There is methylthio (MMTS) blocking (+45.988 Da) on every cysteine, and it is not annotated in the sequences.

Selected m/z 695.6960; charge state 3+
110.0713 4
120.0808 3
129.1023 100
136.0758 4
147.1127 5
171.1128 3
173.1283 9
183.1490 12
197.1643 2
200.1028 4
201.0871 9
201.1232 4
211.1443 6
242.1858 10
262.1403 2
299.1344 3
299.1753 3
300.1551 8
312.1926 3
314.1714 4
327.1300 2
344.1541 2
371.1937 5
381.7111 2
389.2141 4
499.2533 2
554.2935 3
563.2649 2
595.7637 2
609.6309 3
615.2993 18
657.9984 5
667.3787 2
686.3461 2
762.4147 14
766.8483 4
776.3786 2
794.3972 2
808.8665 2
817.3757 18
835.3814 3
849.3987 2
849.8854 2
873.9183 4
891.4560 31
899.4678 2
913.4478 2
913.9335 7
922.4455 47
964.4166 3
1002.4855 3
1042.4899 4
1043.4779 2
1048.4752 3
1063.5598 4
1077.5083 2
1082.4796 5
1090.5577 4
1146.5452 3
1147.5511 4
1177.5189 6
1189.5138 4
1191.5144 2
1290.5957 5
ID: IKPITNQIECHPYLNQK (0.99)
Modifications: only the fixed ones | Chemical formula: C92H149N25O26S2 | Mass error: +5.5 ppm | Explained intensity: 63% | Cleavages seen: 12 of 16 | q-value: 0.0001 | Order taken from the database: N6-Q7, P12-L14, N15-Q16
Marked peaks:
| m/z | ion |
|---|---|
| 110.0713 | imm(H) |
| 129.1023 | y1-H2O |
| 136.0758 | imm(Y) |
| 147.1127 | y1 |
| 242.1858 | b2 |
| 312.1926 | int(PIT) |
| 344.1541 | int(TNQ) |
| 371.1937 | int(QIE) |
| 381.7111 | y6^2+ |
| 389.2141 | y3 |
| 554.2935 | int(PITNQ) |
| 615.2993 | y15^3+ |
| 657.9984 | y16^3+ |
| 667.3787 | int(PITNQI) |
| 762.4147 | y6 |
| 766.8483 | y12^2+ |
| 808.8665 | y13-NH3^2+ |
| 817.3757 | y13^2+ |
| 873.9183 | y14^2+ |
| 899.4678 | y7 |
| 913.4478 | y15-H2O^2+ |
| 913.9335 | y15-NH3^2+ |
| 922.4455 | y15^2+ |
| 1048.4752 | y8 |
| 1177.5189 | y9 |
| 1290.5957 | y10 |

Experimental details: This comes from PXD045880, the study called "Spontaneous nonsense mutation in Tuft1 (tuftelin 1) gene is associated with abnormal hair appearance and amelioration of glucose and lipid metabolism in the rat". The sample is from Rattus norvegicus. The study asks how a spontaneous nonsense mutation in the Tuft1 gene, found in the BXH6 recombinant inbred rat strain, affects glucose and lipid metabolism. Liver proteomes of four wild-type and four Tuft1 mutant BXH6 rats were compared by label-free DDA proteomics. Conditions of this sample: strain: BXH6 recombinant inbred; material: liver; genotype: wild type. Protease for the digest: trypsin. Fragmentation was carried out by HCD, with Orbitrap Exploris 480 as the instrument.